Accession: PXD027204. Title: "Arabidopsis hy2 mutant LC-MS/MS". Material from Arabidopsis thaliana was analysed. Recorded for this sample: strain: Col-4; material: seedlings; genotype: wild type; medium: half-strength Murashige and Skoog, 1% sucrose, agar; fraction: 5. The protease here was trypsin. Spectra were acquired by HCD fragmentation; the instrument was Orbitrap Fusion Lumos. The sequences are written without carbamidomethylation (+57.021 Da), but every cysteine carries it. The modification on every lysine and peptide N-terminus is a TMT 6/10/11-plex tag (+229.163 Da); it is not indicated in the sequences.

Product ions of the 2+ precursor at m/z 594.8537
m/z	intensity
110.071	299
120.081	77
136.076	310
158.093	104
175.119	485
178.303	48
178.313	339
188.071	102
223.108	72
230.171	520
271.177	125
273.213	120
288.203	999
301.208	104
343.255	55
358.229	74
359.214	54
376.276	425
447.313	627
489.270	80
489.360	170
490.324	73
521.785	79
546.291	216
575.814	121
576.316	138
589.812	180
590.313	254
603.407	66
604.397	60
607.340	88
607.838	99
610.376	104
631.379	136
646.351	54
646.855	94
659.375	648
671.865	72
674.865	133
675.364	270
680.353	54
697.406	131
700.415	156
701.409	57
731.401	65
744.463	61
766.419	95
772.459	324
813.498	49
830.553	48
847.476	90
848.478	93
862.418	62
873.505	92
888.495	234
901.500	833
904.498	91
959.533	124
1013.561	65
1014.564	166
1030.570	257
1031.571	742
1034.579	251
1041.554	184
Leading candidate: AGMGLIELR [99%]
Modifications: only the fixed ones; Elemental formula: C49[13C]4H94N13[15N]O14S; Cleavages seen: 8 of 8; Neutral mass: 1187.693 Da
Peak identities:
110.071	299	n/a
120.081	77	n/a
136.076	310	n/a
158.093	104	y1-17
175.119	485	y1
178.303	48	n/a
178.313	339	n/a
188.071	102	n/a
223.108	72	n/a
230.171	520	intact tag
271.177	125	y2-17
273.213	120	a1
288.203	999	y2
301.208	104	b1
343.255	55	n/a
358.229	74	b2
359.214	54	n/a
376.276	425	n/a
447.313	627	n/a
489.270	80	b3
489.360	170	n/a
490.324	73	n/a
521.785	79	n/a
546.291	216	b4
575.814	121	n/a
576.316	138	n/a
589.812	180	n/a
590.313	254	n/a
603.407	66	n/a
604.397	60	n/a
607.340	88	n/a
607.838	99	n/a
610.376	104	n/a
631.379	136	a5
646.351	54	n/a
646.855	94	n/a
659.375	648	b5
671.865	72	n/a
674.865	133	n/a
675.364	270	n/a
680.353	54	n/a
697.406	131	n/a
700.415	156	n/a
701.409	57	n/a
731.401	65	n/a
744.463	61	a6
766.419	95	n/a
772.459	324	b6
813.498	49	n/a
830.553	48	n/a
847.476	90	n/a
848.478	93	n/a
862.418	62	n/a
873.505	92	a7
888.495	234	y8
901.500	833	b7
904.498	91	n/a
959.533	124	n/a
1013.561	65	n/a
1014.564	166	n/a
1030.570	257	n/a
1031.571	742	n/a
1034.579	251	n/a
1041.554	184	n/a
Likely also present: IFLEDGHHIGISQSYAK/4 at m/z 594.08, with 376.276 -> y1, 447.313 -> y2, 490.324 -> b2, 603.407 -> b3, 610.376 -> y3, 697.406 -> y4, 847.476 -> b5, 904.498 -> b6, 1041.554 -> b7